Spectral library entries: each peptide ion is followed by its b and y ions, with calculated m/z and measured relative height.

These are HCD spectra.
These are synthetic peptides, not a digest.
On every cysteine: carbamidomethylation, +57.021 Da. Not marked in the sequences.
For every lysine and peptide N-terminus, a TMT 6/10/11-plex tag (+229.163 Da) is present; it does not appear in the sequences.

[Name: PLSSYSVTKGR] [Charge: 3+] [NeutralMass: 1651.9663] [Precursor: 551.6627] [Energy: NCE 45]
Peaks
175.119 = 1000 y1, 232.140 = 217 y2, 295.203 = 43 y3++,
327.223 = 65 b1, 345.727 = 65 y4++, 395.261 = 43 y5++,
438.777 = 65 y6++, 440.307 = 413 b2, 520.309 = 152 y7++,
527.339 = 587 b3, 563.825 = 65 y8++, 607.341 = 174 y9++,
614.371 = 1000 b4, 663.883 = 87 y10++, 690.446 = 239 y4,
711.424 = 65 b9++, 777.434 = 348 b5, 789.514 = 109 y5,
864.466 = 391 b6, 963.535 = 152 b7, 1039.610 = 261 y7,
1064.583 = 65 b8, 1126.642 = 261 y8, 1213.674 = 457 y9,
1326.758 = 283 y10
$$$$

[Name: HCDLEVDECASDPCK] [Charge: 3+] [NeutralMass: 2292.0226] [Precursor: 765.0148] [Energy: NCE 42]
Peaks
184.118 = 10 b1++, 264.134 = 40 b2++, 268.657 = 20 y2++,
317.183 = 280 y3++, 321.647 = 1000 b3++, 367.229 = 300 b1,
376.276 = 510 y1, 378.189 = 300 b4++, 442.710 = 490 b5++,
492.245 = 40 b6++, 527.260 = 80 b2, 536.306 = 400 y2,
549.758 = 110 b7++, 633.359 = 880 y3, 642.287 = 600 b3,
748.386 = 40 y4, 755.371 = 170 b4, 835.418 = 50 y5,
884.413 = 340 b5, 906.455 = 20 y6, 983.482 = 50 b6,
1098.509 = 90 b7, 1227.551 = 30 b8
$$$$

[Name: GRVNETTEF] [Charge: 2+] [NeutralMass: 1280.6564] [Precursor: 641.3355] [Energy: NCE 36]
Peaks
166.086 = 280 y1, 295.129 = 40 y2, 328.706 = 100 b4++,
393.227 = 300 b5++, 396.177 = 20 y3, 443.751 = 200 b6++,
494.275 = 330 b7++, 542.361 = 40 b3, 558.796 = 1000 b8++,
656.404 = 40 b4, 785.447 = 100 b5, 886.494 = 80 b6,
987.542 = 100 b7, 1116.585 = 100 b8
$$$$

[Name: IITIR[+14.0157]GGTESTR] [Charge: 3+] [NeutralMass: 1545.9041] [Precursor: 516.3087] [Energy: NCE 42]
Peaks
175.119 = 1000 y1, 276.167 = 90 y2, 343.254 = 610 b1,
363.199 = 390 y3, 420.797 = 80 b5++, 439.228 = 40 y8++,
456.338 = 690 b2, 528.342 = 130 b8++, 557.386 = 830 b3,
592.864 = 270 b9++, 602.836 = 150 y11++, 636.380 = 120 b10++,
650.310 = 180 y6, 670.470 = 150 b4, 686.904 = 170 b11++,
707.332 = 900 y7
$$$$

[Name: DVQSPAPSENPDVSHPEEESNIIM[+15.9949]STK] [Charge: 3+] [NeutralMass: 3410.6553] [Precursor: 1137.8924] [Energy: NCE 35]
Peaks
345.197 = 330 b1, 376.276 = 220 y1, 444.266 = 210 b2,
477.323 = 160 y2, 564.355 = 260 y3, 572.324 = 500 b3,
659.356 = 590 b4, 711.391 = 130 y4, 756.409 = 60 b5,
811.911 = 60 y12++, 824.475 = 140 y5, 827.446 = 1000 b6,
880.440 = 40 y13++, 895.431 = 100 b15++, 923.956 = 30 y14++,
924.499 = 30 b7, 937.559 = 40 y6, 973.491 = 40 y15++,
1008.479 = 60 b17++, 1011.531 = 90 b8, 1073.000 = 70 b18++,
1079.530 = 60 y17++, 1136.552 = 30 y18++, 1140.573 = 280 b9,
1181.038 = 20 b20++, 1238.059 = 90 b21++, 1254.616 = 540 b10,
1267.677 = 50 y9, 1293.116 = 40 y21++, 1294.601 = 50 b22++,
1328.634 = 20 y22++, 1351.143 = 20 b23++, 1351.669 = 50 b11,
1396.719 = 30 y10, 1466.696 = 240 b12, 1525.762 = 30 y11,
1565.765 = 140 b13, 1622.814 = 280 y12, 1652.797 = 140 b14,
1789.855 = 60 b15, 1846.905 = 20 y14
$$$$

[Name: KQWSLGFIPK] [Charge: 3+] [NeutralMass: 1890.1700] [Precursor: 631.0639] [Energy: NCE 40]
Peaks
237.168 = 70 y2++, 294.218 = 40 b1++, 358.247 = 120 b2++,
376.276 = 160 y1, 451.287 = 140 b3++, 473.328 = 1000 y2,
494.803 = 320 b4++, 495.813 = 20 y7++, 551.345 = 120 b5++,
579.855 = 510 b6++, 586.413 = 80 y3, 587.428 = 60 b1,
652.882 = 30 y9++, 653.390 = 260 b7++, 709.932 = 80 b8++,
715.487 = 30 b2, 733.481 = 20 y4, 790.502 = 70 y5,
901.566 = 10 b3, 903.586 = 20 y6, 988.598 = 20 b4,
990.619 = 20 y7, 1101.682 = 10 b5, 1158.703 = 30 b6,
1305.772 = 40 b7
$$$$

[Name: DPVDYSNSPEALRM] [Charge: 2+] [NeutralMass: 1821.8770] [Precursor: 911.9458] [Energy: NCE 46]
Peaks
306.159 = 70 y2, 345.197 = 1000 b1, 419.243 = 30 y3,
442.250 = 130 b2, 490.281 = 180 y4, 541.318 = 110 b3,
619.323 = 20 y5, 656.345 = 480 b4, 716.376 = 90 y6,
803.408 = 50 y7, 819.409 = 100 b5, 906.441 = 60 b6,
917.451 = 30 y8, 1004.483 = 20 y9, 1020.484 = 40 b7,
1167.546 = 100 y10, 1478.694 = 30 y13
$$$$

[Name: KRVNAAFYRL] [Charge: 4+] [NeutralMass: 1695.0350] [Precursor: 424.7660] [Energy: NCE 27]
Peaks
132.102 = 185 y1, 248.515 = 167 b2+++, 288.203 = 37 y2,
294.218 = 37 b1++, 299.671 = 130 y4++, 319.552 = 296 b4+++,
343.231 = 222 b5+++, 366.910 = 463 b6+++, 372.268 = 37 b2++,
415.933 = 778 b7+++, 421.802 = 37 b3++, 451.266 = 667 y3,
478.824 = 37 b4++, 549.861 = 204 b6++, 598.335 = 1000 y4,
623.395 = 333 b7++, 669.372 = 296 y5, 740.409 = 74 y6
$$$$

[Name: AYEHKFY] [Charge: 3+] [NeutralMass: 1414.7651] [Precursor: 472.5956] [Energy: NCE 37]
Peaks
182.081 = 50 y1, 301.207 = 160 b1, 329.150 = 70 y2,
365.690 = 470 b4++, 412.237 = 60 y4++, 464.271 = 290 b2,
544.319 = 150 b5++, 593.313 = 1000 b3, 686.407 = 140 y3,
730.372 = 30 b4, 823.466 = 20 y4
$$$$

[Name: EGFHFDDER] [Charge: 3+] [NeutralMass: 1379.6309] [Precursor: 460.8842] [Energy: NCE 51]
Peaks
175.119 = 630 y1, 304.162 = 750 y2, 359.213 = 860 b1,
416.234 = 1000 b2, 419.188 = 90 y3, 534.215 = 40 y4,
563.303 = 210 b3, 681.284 = 40 y5
$$$$

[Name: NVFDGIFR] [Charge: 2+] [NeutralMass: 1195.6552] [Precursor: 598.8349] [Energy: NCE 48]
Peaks
175.119 = 870 y1, 322.187 = 150 y2, 344.213 = 850 b1,
435.271 = 20 y3, 443.282 = 530 b2, 492.293 = 1000 y4,
590.350 = 110 b3, 607.320 = 30 y5, 705.377 = 380 b4,
754.388 = 40 y6, 762.398 = 320 b5, 853.457 = 20 y7,
875.482 = 20 b6
$$$$